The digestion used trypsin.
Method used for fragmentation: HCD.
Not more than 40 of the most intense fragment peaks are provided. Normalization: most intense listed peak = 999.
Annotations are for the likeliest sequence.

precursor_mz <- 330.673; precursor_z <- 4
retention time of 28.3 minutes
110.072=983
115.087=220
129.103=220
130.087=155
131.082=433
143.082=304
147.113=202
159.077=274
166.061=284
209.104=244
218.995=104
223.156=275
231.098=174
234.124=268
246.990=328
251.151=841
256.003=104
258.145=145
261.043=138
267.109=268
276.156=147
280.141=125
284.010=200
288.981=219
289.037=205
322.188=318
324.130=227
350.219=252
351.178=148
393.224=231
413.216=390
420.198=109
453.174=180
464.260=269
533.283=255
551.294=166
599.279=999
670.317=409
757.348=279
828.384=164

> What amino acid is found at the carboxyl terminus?
Lysine, i.e. K.

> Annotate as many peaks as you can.
y1 (147.113), y2 (276.156), y3 (413.216), y5 (599.279), y6 (670.317), y7 (757.348), y8 (828.384), b3 (350.219), y1-H2O (129.103), y1-NH3 (130.087), y2-H2O (258.145), internal HAA (280.141), internal LHA (322.188), internal GEH (324.130), internal HAAA (351.178), internal LHAA (393.224), internal GEHE (453.174), Imm-H (110.072)

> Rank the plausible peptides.
- VLHAAASAGEHEK | very high, 99%

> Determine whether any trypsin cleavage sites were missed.
No missed cleavages.